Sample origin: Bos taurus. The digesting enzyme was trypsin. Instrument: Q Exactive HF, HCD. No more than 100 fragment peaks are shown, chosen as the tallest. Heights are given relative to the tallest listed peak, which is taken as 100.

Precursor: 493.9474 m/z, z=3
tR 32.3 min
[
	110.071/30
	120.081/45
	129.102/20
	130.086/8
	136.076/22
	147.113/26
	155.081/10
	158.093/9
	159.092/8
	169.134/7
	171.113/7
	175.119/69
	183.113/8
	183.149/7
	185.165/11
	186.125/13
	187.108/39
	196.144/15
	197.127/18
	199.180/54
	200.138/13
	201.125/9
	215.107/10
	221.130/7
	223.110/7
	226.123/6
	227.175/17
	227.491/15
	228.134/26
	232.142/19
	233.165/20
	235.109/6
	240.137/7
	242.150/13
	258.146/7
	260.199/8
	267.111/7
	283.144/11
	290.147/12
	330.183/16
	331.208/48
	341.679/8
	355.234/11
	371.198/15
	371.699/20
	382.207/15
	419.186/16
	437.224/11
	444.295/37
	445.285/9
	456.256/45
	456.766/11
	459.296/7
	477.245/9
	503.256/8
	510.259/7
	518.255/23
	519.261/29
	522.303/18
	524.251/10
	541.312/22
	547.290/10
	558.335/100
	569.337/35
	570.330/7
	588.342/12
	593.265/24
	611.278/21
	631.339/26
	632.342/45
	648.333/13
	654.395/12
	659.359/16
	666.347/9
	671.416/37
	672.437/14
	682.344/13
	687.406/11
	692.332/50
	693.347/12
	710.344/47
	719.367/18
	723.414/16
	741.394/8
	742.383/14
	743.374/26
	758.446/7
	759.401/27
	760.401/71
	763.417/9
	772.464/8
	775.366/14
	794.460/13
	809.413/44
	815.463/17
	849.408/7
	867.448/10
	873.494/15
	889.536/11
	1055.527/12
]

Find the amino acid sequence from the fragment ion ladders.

The precursor is at m/z 493.9474, its charge is 3+, and its neutral mass is 1478.820 Da.

From the C-terminus, the y series, with water plus one proton (19.018) as its origin:
y1 175.119: +156.101 = R
y2 232.142: +57.023 = G
y3 331.208: +99.066 = V
y4 444.295: +113.087 = L/I
y5 558.335: +114.040 = N
y6 671.416: +113.081 = L/I
MH+ exceeds the last y ion by 808.41, corresponding to unidentified residues

With a proton (1.007) as the starting point, the b ladder from the N-terminus reads:
b2 171.113: +170.106 = maybe A + V, or G + L/I; order not shown
b? 524.251: +353.138 = unidentified residues
b? 611.278: +87.027 = S
b? 710.344: +99.066 = V
b? 809.413: +99.069 = V

Sequence with mass gaps: [gap 170.106][gap 353.138]SVVLNLVGR. Any L could be I.

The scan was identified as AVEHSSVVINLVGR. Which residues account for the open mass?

AV accounts for the 170.106 gap (calc. 170.106).
EHS accounts for the 353.138 gap (calc. 353.134).
Peptide mass: 1478.821 Da (calculated).

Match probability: 99%
Peak assignments:
immonium H	110.071
y1-NH3	158.093
b2	171.113
y1	175.119
y2	232.142
y3	331.208
y4	444.295
b10-NH3 2+	510.259
b5	524.251
y5-NH3	541.312
y5	558.335
b6-H2O	593.265
b6	611.278
y6-NH3	654.395
y6	671.416
b7-H2O	692.332
b7	710.344
b8	809.413